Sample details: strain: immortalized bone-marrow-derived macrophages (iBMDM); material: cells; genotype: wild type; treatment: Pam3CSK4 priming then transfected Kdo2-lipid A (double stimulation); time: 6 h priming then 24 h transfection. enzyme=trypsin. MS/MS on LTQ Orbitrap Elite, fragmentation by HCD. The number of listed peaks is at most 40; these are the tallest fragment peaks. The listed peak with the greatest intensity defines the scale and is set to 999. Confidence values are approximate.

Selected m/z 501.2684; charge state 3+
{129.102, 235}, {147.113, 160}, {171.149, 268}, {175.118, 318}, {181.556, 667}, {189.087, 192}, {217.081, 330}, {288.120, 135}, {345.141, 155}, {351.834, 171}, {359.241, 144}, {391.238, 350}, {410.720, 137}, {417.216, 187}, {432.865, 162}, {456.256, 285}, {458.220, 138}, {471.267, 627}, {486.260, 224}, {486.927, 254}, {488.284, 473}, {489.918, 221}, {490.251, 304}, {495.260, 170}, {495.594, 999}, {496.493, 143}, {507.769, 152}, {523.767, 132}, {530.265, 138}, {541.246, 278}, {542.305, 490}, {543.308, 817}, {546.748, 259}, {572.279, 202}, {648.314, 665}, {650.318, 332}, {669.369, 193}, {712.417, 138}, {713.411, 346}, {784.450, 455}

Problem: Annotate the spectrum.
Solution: 175.12 (y(1)+) | 359.24 (y(3)+) | 488.28 (y(4)+) | 648.31 (y(5)+) | 417.22 (y(6)++) | 523.77 (y(8)++) | 456.26 (b(4)+) | 669.37 (b(6)+) | 507.77 (b(8)++) | 572.28 (b(9)++) | 495.26 (parent-H2O+++) | 495.59 (parent-NH3+++)

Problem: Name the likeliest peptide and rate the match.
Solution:
* RGLEVNK[Carbamidomethyl]C[Carbamidomethyl]EIAR: good, 90%

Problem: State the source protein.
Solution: Coronin-1A (Coro1a, O89053), residues 325 to 336.